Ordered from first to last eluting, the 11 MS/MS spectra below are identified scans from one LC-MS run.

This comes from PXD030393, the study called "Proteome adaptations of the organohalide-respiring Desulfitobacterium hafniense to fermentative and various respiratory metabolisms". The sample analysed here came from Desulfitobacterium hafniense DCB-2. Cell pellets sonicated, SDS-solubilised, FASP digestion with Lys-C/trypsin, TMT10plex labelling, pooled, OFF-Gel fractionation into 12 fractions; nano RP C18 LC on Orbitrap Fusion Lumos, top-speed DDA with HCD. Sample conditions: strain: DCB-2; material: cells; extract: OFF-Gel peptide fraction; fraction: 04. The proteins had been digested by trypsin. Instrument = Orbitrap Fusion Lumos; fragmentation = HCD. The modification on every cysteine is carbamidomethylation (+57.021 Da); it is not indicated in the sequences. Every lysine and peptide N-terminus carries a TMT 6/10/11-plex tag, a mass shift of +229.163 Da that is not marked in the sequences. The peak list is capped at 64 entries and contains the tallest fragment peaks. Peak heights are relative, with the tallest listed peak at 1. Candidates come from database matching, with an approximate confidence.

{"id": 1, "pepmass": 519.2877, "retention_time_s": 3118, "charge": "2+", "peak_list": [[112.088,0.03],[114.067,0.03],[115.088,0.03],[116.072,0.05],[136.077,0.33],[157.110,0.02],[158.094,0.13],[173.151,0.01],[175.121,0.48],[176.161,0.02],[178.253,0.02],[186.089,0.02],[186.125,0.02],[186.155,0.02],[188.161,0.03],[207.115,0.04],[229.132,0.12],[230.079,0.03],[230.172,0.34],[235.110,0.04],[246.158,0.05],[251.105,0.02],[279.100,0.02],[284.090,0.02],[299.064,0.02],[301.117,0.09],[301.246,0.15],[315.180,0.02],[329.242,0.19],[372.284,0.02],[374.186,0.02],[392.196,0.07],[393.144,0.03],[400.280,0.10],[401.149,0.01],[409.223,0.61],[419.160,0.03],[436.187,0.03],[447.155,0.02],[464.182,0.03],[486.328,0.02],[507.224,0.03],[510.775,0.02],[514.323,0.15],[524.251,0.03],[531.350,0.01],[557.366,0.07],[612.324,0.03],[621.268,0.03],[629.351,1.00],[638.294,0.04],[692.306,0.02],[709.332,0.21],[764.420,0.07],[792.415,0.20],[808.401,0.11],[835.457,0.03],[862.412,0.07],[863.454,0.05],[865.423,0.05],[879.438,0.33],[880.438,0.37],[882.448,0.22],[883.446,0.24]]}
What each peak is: 175.121 -> y1 | 246.158 -> y2 | 409.223 -> y3 | 524.251 -> y4 | 638.294 -> y5 | 709.332 -> y6 | 329.242 -> b1 | 400.280 -> b2 | 514.323 -> b3 | 629.351 -> b4 | 792.415 -> b5 | 863.454 -> b6 | 157.110 -> y1-H2O | 158.094 -> y1-NH3 | 229.132 -> y2-NH3 | 392.196 -> y3-NH3 | 507.224 -> y4-NH3 | 621.268 -> y5-NH3 | 692.306 -> y6-NH3 | 612.324 -> b4-NH3 | 301.246 -> a1 | 372.284 -> a2 | 486.328 -> a3 | 764.420 -> a5 | 835.457 -> a6 | 510.775 -> prec-NH3²⁺ | 186.089 -> internal AN | 207.115 -> internal YA-CO | 230.079 -> internal ND | 235.110 -> internal YA | 251.105 -> internal DY-CO | 279.100 -> internal DY | 301.117 -> internal AND | 393.144 -> internal NDY | 464.182 -> internal ANDY | 112.088 -> R-NH3 immonium | 136.077 -> Y immonium | 230.172 -> intact tag
Sequence: VANDYAR (firm, 99%)
Share of listed intensity explained: 72%; Precursor neutral mass: 1036.561 Da

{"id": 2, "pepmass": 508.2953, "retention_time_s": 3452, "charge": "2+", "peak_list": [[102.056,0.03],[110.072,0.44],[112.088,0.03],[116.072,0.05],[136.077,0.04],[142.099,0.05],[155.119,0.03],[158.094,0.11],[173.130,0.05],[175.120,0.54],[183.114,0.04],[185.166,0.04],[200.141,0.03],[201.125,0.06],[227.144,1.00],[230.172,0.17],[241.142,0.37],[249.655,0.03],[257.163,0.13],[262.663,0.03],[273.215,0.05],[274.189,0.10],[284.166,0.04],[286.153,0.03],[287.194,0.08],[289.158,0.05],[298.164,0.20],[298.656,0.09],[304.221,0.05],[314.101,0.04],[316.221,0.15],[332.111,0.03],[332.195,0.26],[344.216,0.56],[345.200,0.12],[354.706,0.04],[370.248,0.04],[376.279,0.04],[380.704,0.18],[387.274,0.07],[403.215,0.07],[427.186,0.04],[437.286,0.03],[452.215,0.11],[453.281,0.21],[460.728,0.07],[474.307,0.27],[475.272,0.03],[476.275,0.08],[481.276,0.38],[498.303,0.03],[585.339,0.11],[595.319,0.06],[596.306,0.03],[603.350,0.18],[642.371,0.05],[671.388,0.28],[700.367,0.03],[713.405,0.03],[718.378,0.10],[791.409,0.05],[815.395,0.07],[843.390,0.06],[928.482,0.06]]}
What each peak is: 175.120 -> y1 | 671.388 -> y6 | 345.200 -> b1 | 642.371 -> b4 | 713.405 -> b5 | 158.094 -> y1-NH3 | 286.153 -> y2-NH3 | 112.088 -> R-NH3 immonium | 230.172 -> intact tag
Sequence: DPLSAQR (good, 90%)
Share of listed intensity explained: 17%; Precursor neutral mass: 1014.576 Da

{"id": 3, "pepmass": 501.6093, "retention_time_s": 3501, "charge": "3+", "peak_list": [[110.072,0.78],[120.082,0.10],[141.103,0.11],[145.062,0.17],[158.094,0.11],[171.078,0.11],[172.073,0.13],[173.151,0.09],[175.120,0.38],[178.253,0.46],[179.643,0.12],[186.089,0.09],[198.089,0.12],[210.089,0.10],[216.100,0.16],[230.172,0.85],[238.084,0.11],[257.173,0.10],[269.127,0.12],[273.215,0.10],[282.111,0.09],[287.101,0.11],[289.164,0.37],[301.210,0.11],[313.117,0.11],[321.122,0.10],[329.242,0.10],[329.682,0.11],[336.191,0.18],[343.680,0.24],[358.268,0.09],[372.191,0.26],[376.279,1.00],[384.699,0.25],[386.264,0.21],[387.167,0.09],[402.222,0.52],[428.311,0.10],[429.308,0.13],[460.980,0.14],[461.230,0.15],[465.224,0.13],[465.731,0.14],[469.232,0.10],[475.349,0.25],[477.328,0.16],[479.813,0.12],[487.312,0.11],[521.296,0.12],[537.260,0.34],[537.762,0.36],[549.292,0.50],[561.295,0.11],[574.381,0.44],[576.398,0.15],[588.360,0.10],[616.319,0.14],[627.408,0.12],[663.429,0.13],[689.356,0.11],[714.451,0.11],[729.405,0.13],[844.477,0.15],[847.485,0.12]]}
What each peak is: 376.279 -> y1 | 477.328 -> y2 | 574.381 -> y3 | 402.222 -> b2 | 549.292 -> b3 | 343.680 -> b4²⁺ | 372.191 -> b5²⁺ | 465.224 -> b7²⁺ | 358.268 -> y1-H2O | 521.296 -> a3 | 110.072 -> H immonium | 120.082 -> F immonium | 230.172 -> intact tag | 465.731 -> b7²⁺+i
Sequence: GDFHGADPTK (firm, 99%)
Share of listed intensity explained: 41%; Precursor neutral mass: 1501.806 Da

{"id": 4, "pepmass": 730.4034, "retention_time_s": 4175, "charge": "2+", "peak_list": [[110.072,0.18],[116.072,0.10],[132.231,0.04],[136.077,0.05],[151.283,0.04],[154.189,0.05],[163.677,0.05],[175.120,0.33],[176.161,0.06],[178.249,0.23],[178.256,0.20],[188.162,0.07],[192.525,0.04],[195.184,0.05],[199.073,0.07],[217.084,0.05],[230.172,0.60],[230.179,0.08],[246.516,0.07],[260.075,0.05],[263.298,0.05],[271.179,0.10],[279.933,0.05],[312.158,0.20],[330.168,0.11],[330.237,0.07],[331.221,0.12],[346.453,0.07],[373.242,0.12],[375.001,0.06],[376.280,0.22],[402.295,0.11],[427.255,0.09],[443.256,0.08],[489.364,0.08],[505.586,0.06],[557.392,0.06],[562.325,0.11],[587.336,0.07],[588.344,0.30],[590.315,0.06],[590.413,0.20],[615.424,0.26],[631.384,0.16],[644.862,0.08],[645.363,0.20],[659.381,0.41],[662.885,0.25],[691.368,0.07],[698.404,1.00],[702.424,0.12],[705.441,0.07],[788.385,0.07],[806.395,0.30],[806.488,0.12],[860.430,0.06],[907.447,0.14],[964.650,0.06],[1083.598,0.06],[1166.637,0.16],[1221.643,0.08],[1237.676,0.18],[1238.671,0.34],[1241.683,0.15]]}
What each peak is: 376.280 -> y1 | 489.364 -> y2 | 590.413 -> y3 | 705.441 -> y4 | 806.488 -> y5 | 1083.598 -> y7 | 427.255 -> b2-CH4SO | 590.315 -> b3-CH4SO | 691.368 -> b4-CH4SO | 806.395 -> b5-CH4SO | 907.447 -> b6-CH4SO | 698.404 -> prec-CH4SO²⁺ | 136.077 -> Y immonium | 230.172 -> intact tag
Sequence: M[Oxidation]NYTDTLK (good, 90%)
Share of listed intensity explained: 33%; Precursor neutral mass: 1458.792 Da

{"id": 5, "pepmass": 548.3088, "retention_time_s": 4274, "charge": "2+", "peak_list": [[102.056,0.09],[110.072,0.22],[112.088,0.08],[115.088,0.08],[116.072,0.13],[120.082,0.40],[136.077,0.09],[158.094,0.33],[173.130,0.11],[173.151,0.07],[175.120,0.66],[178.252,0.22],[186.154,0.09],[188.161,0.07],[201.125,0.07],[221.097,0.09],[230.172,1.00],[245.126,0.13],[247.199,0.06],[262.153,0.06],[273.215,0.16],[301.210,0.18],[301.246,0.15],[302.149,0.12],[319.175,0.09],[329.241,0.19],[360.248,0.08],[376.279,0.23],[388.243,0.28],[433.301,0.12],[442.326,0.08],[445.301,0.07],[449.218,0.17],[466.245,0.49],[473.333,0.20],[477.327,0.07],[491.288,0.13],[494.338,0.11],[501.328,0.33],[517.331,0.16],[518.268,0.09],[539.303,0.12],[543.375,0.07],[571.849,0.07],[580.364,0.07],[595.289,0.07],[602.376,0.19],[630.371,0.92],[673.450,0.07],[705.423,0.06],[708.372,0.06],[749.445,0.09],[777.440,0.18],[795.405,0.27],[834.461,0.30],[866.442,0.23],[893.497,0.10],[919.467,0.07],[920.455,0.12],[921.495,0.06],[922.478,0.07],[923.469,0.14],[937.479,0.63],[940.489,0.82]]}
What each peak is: 175.120 -> y1 | 262.153 -> y2 | 319.175 -> y3 | 466.245 -> y4 | 595.289 -> y5 | 708.372 -> y6 | 795.405 -> y7 | 301.210 -> b1 | 388.243 -> b2 | 501.328 -> b3 | 630.371 -> b4 | 777.440 -> b5 | 834.461 -> b6 | 921.495 -> b7 | 158.094 -> y1-NH3 | 245.126 -> y2-NH3 | 302.149 -> y3-NH3 | 449.218 -> y4-NH3 | 273.215 -> a1 | 360.248 -> a2 | 473.333 -> a3 | 602.376 -> a4 | 749.445 -> a5 | 893.497 -> a7 | 539.303 -> prec-H2O²⁺ | 173.130 -> internal SL-CO | 201.125 -> internal SL | 102.056 -> E immonium | 112.088 -> R-NH3 immonium | 120.082 -> F immonium | 230.172 -> intact tag
Sequence: ASLEFGSR (firm, 99%)
Share of listed intensity explained: 60%; Precursor neutral mass: 1094.603 Da

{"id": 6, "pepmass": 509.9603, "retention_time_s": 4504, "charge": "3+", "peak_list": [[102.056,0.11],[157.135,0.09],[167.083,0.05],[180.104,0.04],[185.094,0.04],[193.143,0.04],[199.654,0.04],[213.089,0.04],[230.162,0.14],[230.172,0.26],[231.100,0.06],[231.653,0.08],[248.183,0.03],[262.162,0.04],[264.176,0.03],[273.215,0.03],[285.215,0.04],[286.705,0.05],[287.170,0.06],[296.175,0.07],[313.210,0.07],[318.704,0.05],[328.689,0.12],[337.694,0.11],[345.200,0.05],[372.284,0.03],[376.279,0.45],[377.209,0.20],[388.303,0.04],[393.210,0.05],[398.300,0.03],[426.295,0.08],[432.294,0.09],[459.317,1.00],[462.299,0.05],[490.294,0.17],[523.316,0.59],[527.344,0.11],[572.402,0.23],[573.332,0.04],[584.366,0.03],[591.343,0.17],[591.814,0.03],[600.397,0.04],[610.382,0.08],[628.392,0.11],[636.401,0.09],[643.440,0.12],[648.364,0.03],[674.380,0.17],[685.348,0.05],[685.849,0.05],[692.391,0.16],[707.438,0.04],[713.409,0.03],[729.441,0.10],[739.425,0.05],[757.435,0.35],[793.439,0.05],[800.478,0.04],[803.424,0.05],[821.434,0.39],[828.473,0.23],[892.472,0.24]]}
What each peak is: 376.279 -> y1 | 523.316 -> y2 | 262.162 -> y2²⁺ | 636.401 -> y3 | 318.704 -> y3²⁺ | 707.438 -> y4 | 377.209 -> b1 | 490.294 -> b2 | 591.343 -> b3 | 692.391 -> b4 | 821.434 -> b5 | 892.472 -> b6 | 459.317 -> y2-CH4SO | 230.162 -> y2-CH4SO²⁺ | 572.402 -> y3-CH4SO | 286.705 -> y3-CH4SO²⁺ | 643.440 -> y4-CH4SO | 426.295 -> b2-CH4SO | 527.344 -> b3-CH4SO | 573.332 -> b3-H2O | 628.392 -> b4-CH4SO | 674.380 -> b4-H2O | 757.435 -> b5-CH4SO | 803.424 -> b5-H2O | 828.473 -> b6-CH4SO | 462.299 -> a2 | 793.439 -> a5 | 102.056 -> E immonium | 230.172 -> intact tag
Sequence: M[Oxidation]ITTEAIM[Oxidation]K (firm, 99%)
Share of listed intensity explained: 76%; Precursor neutral mass: 1526.859 Da

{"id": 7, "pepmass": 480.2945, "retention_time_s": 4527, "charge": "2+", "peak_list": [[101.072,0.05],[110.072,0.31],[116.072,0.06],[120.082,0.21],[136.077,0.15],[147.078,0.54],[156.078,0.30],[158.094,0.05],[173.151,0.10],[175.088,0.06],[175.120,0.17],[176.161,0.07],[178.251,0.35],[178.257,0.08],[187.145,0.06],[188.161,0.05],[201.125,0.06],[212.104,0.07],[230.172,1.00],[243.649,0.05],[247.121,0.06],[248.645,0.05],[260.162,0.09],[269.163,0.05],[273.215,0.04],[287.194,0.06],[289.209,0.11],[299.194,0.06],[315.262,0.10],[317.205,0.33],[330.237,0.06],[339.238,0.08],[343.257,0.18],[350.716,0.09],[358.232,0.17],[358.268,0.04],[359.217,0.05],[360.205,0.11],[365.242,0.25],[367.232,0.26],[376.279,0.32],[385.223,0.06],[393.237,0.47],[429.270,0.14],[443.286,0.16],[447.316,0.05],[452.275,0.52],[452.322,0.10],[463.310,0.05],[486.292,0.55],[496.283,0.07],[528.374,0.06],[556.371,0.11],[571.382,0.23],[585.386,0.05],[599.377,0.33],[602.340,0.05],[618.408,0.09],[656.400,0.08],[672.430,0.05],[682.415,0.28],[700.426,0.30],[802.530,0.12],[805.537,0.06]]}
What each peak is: 147.078 -> y1 | 260.162 -> y2 | 358.232 -> b1 | 429.270 -> b2 | 486.292 -> b3 | 599.377 -> b4 | 700.426 -> b5 | 682.415 -> b5-H2O | 330.237 -> a1 | 571.382 -> a4 | 672.430 -> a5 | 101.072 -> Q immonium | 230.172 -> intact tag
Sequence: QAGITLQ (firm, 98%)
Share of listed intensity explained: 37%; Precursor neutral mass: 958.574 Da

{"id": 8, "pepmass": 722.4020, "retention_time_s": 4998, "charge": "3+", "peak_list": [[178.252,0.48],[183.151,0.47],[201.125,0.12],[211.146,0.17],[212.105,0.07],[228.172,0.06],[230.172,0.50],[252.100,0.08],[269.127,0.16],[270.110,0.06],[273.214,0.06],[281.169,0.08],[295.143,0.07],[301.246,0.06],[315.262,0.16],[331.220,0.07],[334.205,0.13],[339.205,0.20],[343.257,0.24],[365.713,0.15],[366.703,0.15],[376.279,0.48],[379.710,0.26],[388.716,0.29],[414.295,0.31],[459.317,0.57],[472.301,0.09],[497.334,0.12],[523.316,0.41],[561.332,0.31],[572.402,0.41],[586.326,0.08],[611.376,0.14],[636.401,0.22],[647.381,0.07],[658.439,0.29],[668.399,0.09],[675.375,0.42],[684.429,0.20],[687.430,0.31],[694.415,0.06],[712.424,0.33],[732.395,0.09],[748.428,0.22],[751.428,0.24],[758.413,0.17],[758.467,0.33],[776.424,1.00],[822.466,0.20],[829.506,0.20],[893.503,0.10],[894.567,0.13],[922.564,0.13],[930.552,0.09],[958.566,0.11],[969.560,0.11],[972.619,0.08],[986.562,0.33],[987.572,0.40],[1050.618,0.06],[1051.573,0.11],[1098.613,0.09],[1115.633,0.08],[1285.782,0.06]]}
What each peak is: 376.279 -> y1 | 523.316 -> y2 | 636.401 -> y3 | 751.428 -> y4 | 822.466 -> y5 | 893.503 -> y6 | 1051.573 -> y8 | 343.257 -> b1 | 414.295 -> b2 | 561.332 -> b3 | 675.375 -> b4 | 776.424 -> b5 | 986.562 -> b7 | 459.317 -> y2-CH4SO | 572.402 -> y3-CH4SO | 687.430 -> y4-CH4SO | 758.467 -> y5-CH4SO | 829.506 -> y6-CH4SO | 930.552 -> y7-CH4SO | 987.572 -> y8-CH4SO | 1115.633 -> y9-CH4SO | 497.334 -> b3-CH4SO | 611.376 -> b4-CH4SO | 712.424 -> b5-CH4SO | 758.413 -> b5-H2O | 922.564 -> b7-CH4SO | 1050.618 -> b8-CH4SO | 315.262 -> a1 | 647.381 -> a4 | 748.428 -> a5 | 958.566 -> a7 | 339.205 -> internal PIQ | 230.172 -> intact tag
Sequence: IAM[Oxidation]NTPIQGTAADIM[Oxidation]K (firm, 99%)
Share of listed intensity explained: 67%; Precursor neutral mass: 2164.184 Da

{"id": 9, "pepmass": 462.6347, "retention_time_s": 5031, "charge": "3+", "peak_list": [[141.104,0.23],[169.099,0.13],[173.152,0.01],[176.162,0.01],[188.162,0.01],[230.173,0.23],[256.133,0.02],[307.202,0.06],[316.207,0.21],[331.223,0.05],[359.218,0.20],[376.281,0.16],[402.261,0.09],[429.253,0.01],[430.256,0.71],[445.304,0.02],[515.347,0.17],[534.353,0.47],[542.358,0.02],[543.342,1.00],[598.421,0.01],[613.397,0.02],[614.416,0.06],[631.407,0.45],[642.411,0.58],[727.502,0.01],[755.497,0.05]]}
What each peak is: 376.281 -> y1 | 534.353 -> y3 | 631.407 -> y4 | 316.207 -> y4²⁺ | 359.218 -> b1 | 430.256 -> b2 | 543.342 -> b3 | 642.411 -> b4 | 755.497 -> b5 | 445.304 -> y2-H2O | 613.397 -> y4-H2O | 307.202 -> y4-H2O²⁺ | 331.223 -> a1 | 402.261 -> a2 | 515.347 -> a3 | 614.416 -> a4 | 727.502 -> a5 | 141.104 -> internal PA-CO | 169.099 -> internal PA | 256.133 -> internal PAS | 230.173 -> intact tag
Sequence: EAIVIPASK (firm, 99%)
Share of listed intensity explained: 98%; Precursor neutral mass: 1384.882 Da

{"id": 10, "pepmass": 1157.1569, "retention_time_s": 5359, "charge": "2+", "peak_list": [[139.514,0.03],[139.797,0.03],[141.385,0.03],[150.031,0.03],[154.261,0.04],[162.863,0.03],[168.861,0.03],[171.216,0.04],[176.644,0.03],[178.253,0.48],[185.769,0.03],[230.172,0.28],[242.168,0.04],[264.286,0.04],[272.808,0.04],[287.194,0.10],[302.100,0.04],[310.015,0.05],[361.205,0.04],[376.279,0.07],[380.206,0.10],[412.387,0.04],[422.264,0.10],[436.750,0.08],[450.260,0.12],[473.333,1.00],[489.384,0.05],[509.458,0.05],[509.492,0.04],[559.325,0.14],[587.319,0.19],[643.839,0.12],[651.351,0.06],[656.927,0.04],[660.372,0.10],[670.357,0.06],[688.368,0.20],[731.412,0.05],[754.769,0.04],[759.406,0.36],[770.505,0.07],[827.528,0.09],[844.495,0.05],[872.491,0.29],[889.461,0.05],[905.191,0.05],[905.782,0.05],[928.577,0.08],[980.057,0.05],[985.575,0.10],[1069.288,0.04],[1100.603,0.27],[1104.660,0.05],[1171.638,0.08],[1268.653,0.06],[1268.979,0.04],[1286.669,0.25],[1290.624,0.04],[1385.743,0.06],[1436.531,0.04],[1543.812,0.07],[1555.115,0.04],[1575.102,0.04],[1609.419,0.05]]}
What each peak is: 376.279 -> y1 | 473.333 -> y2 | 770.505 -> y5 | 827.528 -> y6 | 928.577 -> y7 | 287.194 -> b1 | 450.260 -> b2 | 587.319 -> b3 | 688.368 -> b4 | 759.406 -> b5 | 872.491 -> b6 | 985.575 -> b7 | 1100.603 -> b8 | 1171.638 -> b9 | 1286.669 -> b10 | 643.839 -> b10²⁺ | 1385.743 -> b11 | 1543.812 -> b13 | 670.357 -> b4-H2O | 1268.653 -> b10-H2O | 422.264 -> a2 | 559.325 -> a3 | 660.372 -> a4 | 731.412 -> a5 | 844.495 -> a6 | 302.100 -> internal DAD | 230.172 -> intact tag
Sequence: GYHTAILDADVTGPSIPK (firm, 99%)
Share of listed intensity explained: 68%; Precursor neutral mass: 2312.299 Da

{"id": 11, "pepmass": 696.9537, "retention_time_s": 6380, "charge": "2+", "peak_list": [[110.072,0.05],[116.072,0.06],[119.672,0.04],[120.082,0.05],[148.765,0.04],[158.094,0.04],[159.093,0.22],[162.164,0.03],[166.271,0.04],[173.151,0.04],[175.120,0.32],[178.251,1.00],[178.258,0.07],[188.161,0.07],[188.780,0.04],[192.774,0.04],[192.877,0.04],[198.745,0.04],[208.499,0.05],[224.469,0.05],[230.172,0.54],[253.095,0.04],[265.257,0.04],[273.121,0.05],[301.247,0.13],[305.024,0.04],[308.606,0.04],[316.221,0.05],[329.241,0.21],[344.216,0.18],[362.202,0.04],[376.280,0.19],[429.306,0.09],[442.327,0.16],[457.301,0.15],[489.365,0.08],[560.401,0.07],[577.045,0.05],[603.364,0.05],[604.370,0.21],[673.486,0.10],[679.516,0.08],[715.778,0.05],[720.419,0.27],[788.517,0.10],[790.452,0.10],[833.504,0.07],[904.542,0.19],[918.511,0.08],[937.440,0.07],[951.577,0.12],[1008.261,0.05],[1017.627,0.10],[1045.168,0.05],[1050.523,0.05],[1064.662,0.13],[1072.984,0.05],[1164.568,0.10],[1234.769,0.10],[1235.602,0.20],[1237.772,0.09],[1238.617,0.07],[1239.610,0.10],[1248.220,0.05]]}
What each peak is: 376.280 -> y1 | 489.365 -> y2 | 560.401 -> y3 | 673.486 -> y4 | 788.517 -> y5 | 951.577 -> y6 | 1064.662 -> y7 | 329.241 -> b1 | 442.327 -> b2 | 720.419 -> b4 | 833.504 -> b5 | 904.542 -> b6 | 1017.627 -> b7 | 301.247 -> a1 | 230.172 -> intact tag
Sequence: VLYDLAIK (firm, 99%)
Share of listed intensity explained: 35%; Precursor neutral mass: 1391.893 Da